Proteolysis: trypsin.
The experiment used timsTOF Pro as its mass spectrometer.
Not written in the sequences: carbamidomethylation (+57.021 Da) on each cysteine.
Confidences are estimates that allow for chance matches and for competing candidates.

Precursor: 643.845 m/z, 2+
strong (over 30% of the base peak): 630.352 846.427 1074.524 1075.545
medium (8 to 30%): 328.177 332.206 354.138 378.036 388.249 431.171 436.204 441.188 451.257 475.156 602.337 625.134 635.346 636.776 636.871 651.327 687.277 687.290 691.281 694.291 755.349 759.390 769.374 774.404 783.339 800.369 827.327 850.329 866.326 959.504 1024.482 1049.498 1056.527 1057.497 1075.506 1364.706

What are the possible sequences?
VLDLSENQLQK
Chance of being right: 99%

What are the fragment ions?
mz,ion
328.177,b3
388.249,y3
630.352,y5
635.346,prec-NH3^2
759.390,y6
846.427,y7
959.504,y8
1056.527,y9-H2O
1057.497,y9-NH3
1074.524,y9